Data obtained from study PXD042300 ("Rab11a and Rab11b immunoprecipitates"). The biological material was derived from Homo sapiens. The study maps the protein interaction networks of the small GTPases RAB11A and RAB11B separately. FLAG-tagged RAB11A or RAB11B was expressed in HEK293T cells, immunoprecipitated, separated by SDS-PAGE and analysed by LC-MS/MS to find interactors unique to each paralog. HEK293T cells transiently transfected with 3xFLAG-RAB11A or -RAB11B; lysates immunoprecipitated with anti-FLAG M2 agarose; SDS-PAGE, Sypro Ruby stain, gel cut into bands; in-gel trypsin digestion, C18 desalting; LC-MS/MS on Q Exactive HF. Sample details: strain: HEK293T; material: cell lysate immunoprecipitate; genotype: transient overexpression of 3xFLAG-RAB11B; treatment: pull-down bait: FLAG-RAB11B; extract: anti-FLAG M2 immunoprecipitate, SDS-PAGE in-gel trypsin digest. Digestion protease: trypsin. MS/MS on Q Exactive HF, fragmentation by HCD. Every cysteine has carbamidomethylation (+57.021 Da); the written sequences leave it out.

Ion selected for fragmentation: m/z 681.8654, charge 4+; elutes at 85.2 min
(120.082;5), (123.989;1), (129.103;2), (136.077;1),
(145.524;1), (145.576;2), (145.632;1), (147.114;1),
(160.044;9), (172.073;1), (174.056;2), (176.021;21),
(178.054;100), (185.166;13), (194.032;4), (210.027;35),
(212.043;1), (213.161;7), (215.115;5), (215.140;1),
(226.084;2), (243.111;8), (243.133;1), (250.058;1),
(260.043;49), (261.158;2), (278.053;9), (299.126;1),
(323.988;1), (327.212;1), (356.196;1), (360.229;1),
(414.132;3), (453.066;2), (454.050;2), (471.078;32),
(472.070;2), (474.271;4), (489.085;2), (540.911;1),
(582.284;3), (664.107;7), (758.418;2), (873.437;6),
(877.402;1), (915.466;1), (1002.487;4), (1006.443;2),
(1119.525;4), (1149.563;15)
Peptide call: CHGSPLVVISQGKIVFEDGNINVNK - highly likely
Mods: only the fixed ones | Theoretical neutral mass: 2723.4065 Da | Mass error: +9.5 ppm | Explained intensity: 11% | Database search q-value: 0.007 | Taxon: Homo sapiens | Stretches of unproven order: C1-V15, G19-I21
Matched peaks:
| m/z | ion |
|---|---|
| 147.114 | y(1) |
| 261.158 | y(2) |
| 360.229 | y(3) |
| 474.271 | y(4) |
| 758.418 | y(7) |
| 873.437 | y(8) |
| 1002.487 | y(9) |
| 1149.563 | y(10) |
| 129.103 | y(1)-H2O |
| 120.082 | F immonium |